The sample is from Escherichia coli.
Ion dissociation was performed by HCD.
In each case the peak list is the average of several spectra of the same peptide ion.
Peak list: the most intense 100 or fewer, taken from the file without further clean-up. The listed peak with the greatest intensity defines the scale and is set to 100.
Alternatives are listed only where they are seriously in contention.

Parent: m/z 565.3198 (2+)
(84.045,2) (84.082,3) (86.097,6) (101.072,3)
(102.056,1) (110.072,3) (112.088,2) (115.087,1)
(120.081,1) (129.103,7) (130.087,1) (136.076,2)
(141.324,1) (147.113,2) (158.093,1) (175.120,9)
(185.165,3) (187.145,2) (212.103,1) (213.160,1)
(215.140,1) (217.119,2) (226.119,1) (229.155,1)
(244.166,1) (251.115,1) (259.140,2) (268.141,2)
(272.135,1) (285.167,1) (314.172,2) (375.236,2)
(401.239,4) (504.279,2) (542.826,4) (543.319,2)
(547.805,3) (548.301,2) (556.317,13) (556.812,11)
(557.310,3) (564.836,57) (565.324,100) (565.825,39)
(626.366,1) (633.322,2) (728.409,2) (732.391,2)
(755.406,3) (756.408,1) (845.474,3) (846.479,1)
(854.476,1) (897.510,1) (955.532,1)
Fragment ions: 84.045 = E-H2O immonium, 86.097 = L/I immonium, 101.072 = a1, 102.056 = E immonium, 112.088 = R-NH3 immonium, 158.093 = y1-NH3, 175.120 = y1, 185.165 = internal IV-CO, 213.160 = internal IV, 259.140 = y2-NH3, 268.141 = b2-NH3, 285.167 = b2, 375.236 = y3, 504.279 = y4, 556.317 = p-H2O^2+, 556.812 = p-H2O^2+ iso1, 557.310 = p-H2O^2+ iso2, 565.324 = p^2+, 565.825 = p^2+ iso1, 626.366 = b5, 633.322 = y5, 732.391 = y6, 755.406 = b6, 756.408 = b6 iso1, 845.474 = y7, 846.479 = y7 iso1, 854.476 = b7, 955.532 = b8
Best hit: QRIVEEVTR 0.99
Modifications: none | Matched intensity: 67% | Bonds covered: 7 of 8 | Residues the ladder does not order: Q1-R2